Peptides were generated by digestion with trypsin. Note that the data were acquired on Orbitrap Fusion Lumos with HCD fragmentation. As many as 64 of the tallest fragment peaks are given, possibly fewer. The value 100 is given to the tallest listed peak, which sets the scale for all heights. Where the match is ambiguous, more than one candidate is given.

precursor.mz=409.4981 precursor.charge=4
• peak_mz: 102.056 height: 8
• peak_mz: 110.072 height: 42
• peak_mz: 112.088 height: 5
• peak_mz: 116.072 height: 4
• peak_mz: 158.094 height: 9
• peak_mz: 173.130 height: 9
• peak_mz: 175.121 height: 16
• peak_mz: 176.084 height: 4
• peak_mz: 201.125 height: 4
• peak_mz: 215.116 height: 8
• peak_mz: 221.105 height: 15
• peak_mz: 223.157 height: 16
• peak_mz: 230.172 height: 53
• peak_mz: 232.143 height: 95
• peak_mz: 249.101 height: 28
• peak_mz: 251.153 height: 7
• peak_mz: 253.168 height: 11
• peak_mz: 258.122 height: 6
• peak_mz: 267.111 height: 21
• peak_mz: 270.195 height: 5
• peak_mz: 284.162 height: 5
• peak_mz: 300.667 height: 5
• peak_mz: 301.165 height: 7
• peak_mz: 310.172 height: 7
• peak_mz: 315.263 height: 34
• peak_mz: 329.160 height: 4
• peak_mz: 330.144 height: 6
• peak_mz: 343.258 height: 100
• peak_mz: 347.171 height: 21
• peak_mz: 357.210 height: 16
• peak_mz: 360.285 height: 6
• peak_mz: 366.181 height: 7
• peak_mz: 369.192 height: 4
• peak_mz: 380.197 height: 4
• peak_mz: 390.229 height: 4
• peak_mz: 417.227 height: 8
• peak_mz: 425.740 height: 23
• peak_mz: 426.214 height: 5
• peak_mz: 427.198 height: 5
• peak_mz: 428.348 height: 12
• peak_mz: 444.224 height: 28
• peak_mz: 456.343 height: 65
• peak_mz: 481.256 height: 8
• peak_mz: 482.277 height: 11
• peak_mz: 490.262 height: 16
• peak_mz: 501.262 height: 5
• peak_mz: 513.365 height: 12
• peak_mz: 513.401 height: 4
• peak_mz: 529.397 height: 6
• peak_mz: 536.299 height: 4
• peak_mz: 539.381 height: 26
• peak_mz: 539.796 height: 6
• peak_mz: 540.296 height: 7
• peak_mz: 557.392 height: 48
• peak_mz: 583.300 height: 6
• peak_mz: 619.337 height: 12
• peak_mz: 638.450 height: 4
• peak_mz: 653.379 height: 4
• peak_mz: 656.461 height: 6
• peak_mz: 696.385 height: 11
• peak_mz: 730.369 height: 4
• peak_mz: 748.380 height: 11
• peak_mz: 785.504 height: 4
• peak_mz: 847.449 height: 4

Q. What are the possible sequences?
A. [TMT6plex]-LITVEHIRPDGR
Reliability: near certain
Could also be: none in contention

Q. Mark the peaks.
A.
102.056,immonium E
110.072,immonium H
112.088,immonium R-NH3
158.094,y1-NH3
173.130,internal TV-CO
175.121,y1
201.125,internal TV
215.116,y2-NH3
223.157,internal HI-CO
230.172,tag ion
232.143,y2
249.101,internal EH-H2O
251.153,internal HI
267.111,internal EH
270.195,internal IR
284.162,y7+++
300.667,y5++
315.263,a1
329.160,y3-H2O
330.144,y3-NH3
343.258,b1
347.171,y3
357.210,y6++
366.181,internal VEH
369.192,internal RPD
380.197,internal EHI
417.227,y7-NH3++
425.740,y7++
426.214,y4-H2O
427.198,y4-NH3
428.348,a2
444.224,y4
456.343,b2
481.256,y8-H2O++
482.277,internal IRPD
490.262,y8++
529.397,a3
536.299,internal EHIR
539.381,b3-H2O
539.796,y9++
540.296,y9++ 13C
557.392,b3
583.300,y5-NH3
638.450,b4-H2O
656.461,b4
696.385,y6-NH3
785.504,b5

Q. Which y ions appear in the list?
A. y1, y2, y3, y4, y5, y6, y7, y8 and y9.

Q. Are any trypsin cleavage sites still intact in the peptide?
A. No, none.

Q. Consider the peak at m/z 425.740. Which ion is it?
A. That peak, m/z 425.740, is y7++: the last 7 residues (HIRPDGR), charge 2+.